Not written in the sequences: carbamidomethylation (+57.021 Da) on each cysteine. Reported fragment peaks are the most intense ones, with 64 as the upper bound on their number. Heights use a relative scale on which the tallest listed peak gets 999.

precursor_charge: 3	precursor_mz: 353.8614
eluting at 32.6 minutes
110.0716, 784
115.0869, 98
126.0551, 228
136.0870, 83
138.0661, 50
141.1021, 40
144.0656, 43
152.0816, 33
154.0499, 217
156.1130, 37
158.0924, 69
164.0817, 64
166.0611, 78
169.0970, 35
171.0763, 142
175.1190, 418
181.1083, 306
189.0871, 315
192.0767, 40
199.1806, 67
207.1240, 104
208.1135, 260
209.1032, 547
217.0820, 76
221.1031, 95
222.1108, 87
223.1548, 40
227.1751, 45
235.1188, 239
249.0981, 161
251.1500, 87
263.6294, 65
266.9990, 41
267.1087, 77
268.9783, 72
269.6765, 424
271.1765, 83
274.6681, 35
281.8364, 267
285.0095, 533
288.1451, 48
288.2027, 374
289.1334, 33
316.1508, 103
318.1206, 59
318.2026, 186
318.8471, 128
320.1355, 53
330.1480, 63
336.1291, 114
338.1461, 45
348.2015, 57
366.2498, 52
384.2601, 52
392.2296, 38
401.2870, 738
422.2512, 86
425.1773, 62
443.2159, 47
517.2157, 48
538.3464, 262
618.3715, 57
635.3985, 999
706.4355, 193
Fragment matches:
175.12: y1 +R
288.20: y2 +L
401.29: y3 +L
538.35: y4 +H
269.68: y4++
635.40: y5 +P
318.20: y5++
706.44: y6 +A
422.25: y7++ +H
281.84: y7+++
217.08: b2 +SE
425.18: b4 +HA
330.15: b6++ +PH
158.09: y1-NH3
271.18: y2-NH3
384.26: y3-NH3
618.37: y5-NH3
336.13: b3-H2O
189.09: a2
141.10: internal AP-CO
169.10: internal AP
181.11: internal HA-CO
199.18: internal LL-CO
207.12: internal PH-CO
209.10: internal HA
223.15: internal HL-CO
227.18: internal LL
235.12: internal PH
249.10: internal EH-H2O
251.15: internal HL
267.11: internal EH
320.14: internal EHA-H2O
338.15: internal EHA
348.20: internal PHL
443.22: internal HAPH
110.07: imm(H)
Proposed peptide: SEHAPHLLR (confidence 99%)
Modifications: none
Theoretical neutral mass: 1058.5621 Da
Intensity explained: 73%
From protein: 1-acylglycerol-3-phosphate O-acyltransferase PNPLA3 (PNPLA3, Q9NST1)
Protein positions: 30-38
Organism: Homo sapiens
Measured neutral mass: 1058.562 Da
Order not fixed by the main ion series: S1-E2

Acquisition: organism=Homo sapiens. For these spectra the fragmentation method was HCD.